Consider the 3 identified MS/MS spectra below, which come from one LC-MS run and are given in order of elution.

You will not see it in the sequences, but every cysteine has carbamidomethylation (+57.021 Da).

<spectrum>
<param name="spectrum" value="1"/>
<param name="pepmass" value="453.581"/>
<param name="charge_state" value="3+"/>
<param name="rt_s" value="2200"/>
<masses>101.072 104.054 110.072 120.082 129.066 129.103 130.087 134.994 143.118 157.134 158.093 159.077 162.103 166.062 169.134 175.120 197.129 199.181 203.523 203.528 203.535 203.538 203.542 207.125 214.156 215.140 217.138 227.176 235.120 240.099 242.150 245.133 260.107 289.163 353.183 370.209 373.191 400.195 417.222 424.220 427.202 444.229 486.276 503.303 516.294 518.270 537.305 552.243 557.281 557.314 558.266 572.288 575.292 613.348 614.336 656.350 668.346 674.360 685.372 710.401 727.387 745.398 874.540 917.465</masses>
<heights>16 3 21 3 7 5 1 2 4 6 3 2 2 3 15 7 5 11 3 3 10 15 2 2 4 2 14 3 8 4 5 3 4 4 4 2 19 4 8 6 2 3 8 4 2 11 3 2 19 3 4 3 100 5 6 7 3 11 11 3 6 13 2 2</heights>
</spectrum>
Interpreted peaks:
- 175.120: y1
- 289.163: y2
- 417.222: y3
- 518.270: y4
- 575.292: y5
- 674.360: y6
- 745.398: y7
- 245.133: b2
- 373.191: b3
- 486.276: b4
- 614.336: b5
- 685.372: b6
- 158.093: y1-NH3
- 400.195: y3-NH3
- 557.281: y5-H2O
- 558.266: y5-NH3
- 656.350: y6-H2O
- 727.387: y7-H2O
- 668.346: b6-NH3
- 217.138: a2
- 159.077: int GT
- 214.156: int QI-CO
- 242.150: int QI
- 260.107: int MQ
- 370.209: int QIQ
- 101.072: imm Q
- 104.054: imm M
Peptide: LMQIQAVGTQNR (almost certain)
Molecular formula: C56H99N19O18S | Calculated monoisotopic mass: 1357.7136 Da | Protein match: BEN domain-containing protein 7 (BEND7, Q8N7W2) | Species: Homo sapiens | Stretches of unproven order: L1-M2

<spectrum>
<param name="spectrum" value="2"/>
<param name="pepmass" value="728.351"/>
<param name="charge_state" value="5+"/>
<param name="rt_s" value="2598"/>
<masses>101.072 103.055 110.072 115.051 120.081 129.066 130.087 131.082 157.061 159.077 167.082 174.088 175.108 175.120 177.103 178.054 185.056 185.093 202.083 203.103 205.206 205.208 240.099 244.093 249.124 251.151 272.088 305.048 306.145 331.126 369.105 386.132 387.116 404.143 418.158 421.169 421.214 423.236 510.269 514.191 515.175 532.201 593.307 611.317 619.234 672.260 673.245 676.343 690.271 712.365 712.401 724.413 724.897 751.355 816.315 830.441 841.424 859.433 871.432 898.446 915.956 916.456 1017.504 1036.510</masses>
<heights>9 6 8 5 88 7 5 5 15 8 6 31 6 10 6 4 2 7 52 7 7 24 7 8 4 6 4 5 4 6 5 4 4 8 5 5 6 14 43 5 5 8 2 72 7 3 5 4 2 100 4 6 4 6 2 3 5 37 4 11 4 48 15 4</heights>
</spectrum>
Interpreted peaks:
- 175.120: y1
- 423.236: y3
- 510.269: y4
- 611.317: y5
- 712.365: y6
- 859.433: y7
- 916.456: y8
- 1017.504: y9
- 202.083: b2
- 404.143: b4
- 532.201: b5
- 619.234: b6
- 690.271: b7
- 593.307: y5-H2O
- 841.424: y7-H2O
- 421.214: y7-H2O 2+
- 898.446: y8-H2O
- 185.056: b2-NH3
- 272.088: b3-NH3
- 386.132: b4-H2O
- 387.116: b4-NH3
- 514.191: b5-H2O
- 515.175: b5-NH3
- 672.260: b7-H2O
- 673.245: b7-NH3
- 816.315: b9-H2O
- 174.088: a2
- 115.051: int GG
- 129.066: int AG
- 131.082: int SA-CO
- 159.077: int SA
- 167.082: int SP-H2O
- 175.108: int TT-CO
- 185.093: int SP
- 203.103: int TT
- 244.093: int DQ
- 249.124: int FT
- 251.151: int LH
- 306.145: int TGF
- 331.126: int SDQ
- 418.158: int SSDQ
- 101.072: imm Q
- 110.072: imm H
- 120.081: imm F
Peptide: NSSDQSASGPAAGGHHQPLHQSPLSATTGFTTSTFR (highly likely)
Molecular formula: C153H233N49O55 | Calculated monoisotopic mass: 3636.6942 Da | Protein match: Prospero homeobox protein 1 (PROX1, Q92786) | Species: Homo sapiens | Stretches of unproven order: N1-S2, S3-D4, S8-T27, T34-F35

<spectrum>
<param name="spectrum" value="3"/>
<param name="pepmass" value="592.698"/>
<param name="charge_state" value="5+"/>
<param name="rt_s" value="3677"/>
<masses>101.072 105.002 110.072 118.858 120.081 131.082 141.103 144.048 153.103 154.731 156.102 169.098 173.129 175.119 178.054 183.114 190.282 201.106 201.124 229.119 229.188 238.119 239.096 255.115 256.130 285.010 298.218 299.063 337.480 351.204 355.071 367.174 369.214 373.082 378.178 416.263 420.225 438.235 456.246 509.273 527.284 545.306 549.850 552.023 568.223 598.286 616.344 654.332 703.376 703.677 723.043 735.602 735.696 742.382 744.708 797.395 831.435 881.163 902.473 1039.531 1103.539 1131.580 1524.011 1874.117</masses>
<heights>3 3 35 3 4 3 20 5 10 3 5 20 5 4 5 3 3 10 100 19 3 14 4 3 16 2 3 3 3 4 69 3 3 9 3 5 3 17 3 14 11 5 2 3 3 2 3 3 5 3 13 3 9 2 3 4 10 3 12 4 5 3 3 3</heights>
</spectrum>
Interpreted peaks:
- 175.119: y1
- 416.263: y3
- 545.306: y4
- 616.344: y5
- 703.376: y6
- 831.435: y7
- 902.473: y8
- 1039.531: y9
- 735.696: y20 3+
- 229.119: b2
- 797.395: y14-NH3 2+
- 201.124: a2
- 141.103: int PA-CO
- 169.098: int PA
- 238.119: int PAS-H2O
- 256.130: int PAS
- 367.174: int SAAH
- 369.214: int LPAS
- 456.246: int PASLS
- 527.284: int PASLSA
- 101.072: imm Q
- 110.072: imm H
Peptide: DLPASLSAPMSAAHQLQAMHAQSAELQR (highly likely)
Molecular formula: C124H203N39O41S2 | Calculated monoisotopic mass: 2958.4440 Da | Protein match: Atrophin-1 (ATN1, P54259) | Species: Homo sapiens | Stretches of unproven order: D1-L2, P3-A8, P9-M19, L26-Q27

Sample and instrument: Material from Homo sapiens was analysed. Sample conditions: strain: U2OS; material: cells; method: Q Exactive HF; fraction: F3. The digestion used trypsin. Precursor fragmentation: HCD.